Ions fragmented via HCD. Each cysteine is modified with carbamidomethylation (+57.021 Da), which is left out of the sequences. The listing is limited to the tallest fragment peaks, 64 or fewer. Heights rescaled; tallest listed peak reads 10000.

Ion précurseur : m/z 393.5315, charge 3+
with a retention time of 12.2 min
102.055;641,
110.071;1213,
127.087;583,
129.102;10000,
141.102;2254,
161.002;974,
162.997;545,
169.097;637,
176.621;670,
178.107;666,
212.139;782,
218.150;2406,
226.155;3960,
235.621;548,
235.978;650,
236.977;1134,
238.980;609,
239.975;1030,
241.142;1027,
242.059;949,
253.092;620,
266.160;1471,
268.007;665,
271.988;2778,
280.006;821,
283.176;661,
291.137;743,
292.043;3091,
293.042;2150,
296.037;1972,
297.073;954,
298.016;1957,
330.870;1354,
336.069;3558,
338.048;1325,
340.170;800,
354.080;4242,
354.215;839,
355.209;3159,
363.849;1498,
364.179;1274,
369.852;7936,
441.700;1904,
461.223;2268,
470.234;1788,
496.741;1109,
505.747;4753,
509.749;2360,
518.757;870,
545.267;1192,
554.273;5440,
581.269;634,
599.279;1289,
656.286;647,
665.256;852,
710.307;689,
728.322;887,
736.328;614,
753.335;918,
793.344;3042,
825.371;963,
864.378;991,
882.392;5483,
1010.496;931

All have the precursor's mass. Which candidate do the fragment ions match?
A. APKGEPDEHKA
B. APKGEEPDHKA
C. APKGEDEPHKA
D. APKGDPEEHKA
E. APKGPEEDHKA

Select E (APKGPEEDHKA). b and y ions matched: 13 for A, 14 for B, 12 for C, 12 for D and 16 for E.

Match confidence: 99%
Explained peaks:
218.150 → y2+
355.209 → y3+
178.107 → y3++
470.234 → y4+
235.621 → y4++
599.279 → y5+
728.322 → y6+
825.371 → y7+
882.392 → y8+
441.700 → y8++
1010.496 → y9+
505.747 → y9++
554.273 → y10++
369.852 → y10+++
169.097 → b2+
354.215 → b4+
545.267 → b10++
581.269 → y5-H2O+
291.137 → y5-H2O++
710.307 → y6-H2O+
864.378 → y8-H2O+
496.741 → y9-H2O++
141.102 → a2+
283.176 → internal-PKG
736.328 → internal-PEEDHK
102.055 → E immonium
110.071 → H immonium